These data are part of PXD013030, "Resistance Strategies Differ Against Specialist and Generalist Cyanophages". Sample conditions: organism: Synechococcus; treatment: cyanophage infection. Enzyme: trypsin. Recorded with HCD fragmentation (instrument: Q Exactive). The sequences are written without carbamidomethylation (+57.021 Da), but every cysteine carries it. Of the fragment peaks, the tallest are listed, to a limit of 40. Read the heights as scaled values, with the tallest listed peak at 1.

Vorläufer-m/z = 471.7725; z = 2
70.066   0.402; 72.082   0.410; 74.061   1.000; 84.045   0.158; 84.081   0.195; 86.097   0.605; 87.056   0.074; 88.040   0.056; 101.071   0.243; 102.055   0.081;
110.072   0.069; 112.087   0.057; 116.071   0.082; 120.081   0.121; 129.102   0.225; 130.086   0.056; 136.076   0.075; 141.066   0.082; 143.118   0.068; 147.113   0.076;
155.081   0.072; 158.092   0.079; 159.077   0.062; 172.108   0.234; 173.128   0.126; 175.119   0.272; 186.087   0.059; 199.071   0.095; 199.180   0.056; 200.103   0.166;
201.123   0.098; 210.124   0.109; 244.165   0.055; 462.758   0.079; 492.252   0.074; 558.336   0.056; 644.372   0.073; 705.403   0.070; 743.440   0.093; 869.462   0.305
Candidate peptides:
* QAVLDQLR	fairly high, 90%
PTMs: none
Formula: C40H71N13O13
Theoretical neutral mass: 941.5294 Da
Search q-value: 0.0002
Neutral mass: 941.530 Da
Order not shown by the fragments: Q1-A2, L4-L7
Annotated peaks: imm L/I at 86.097; imm V at 72.082; y1 at 175.119; a1 at 101.071; a2 at 172.108; b2 at 200.103; imm Q-NH3 at 84.045; y6 at 743.440; y1-NH3 at 158.092; parent-H2O++ at 462.758; y5 at 644.372; imm R-NH3 at 112.087; imm D at 88.040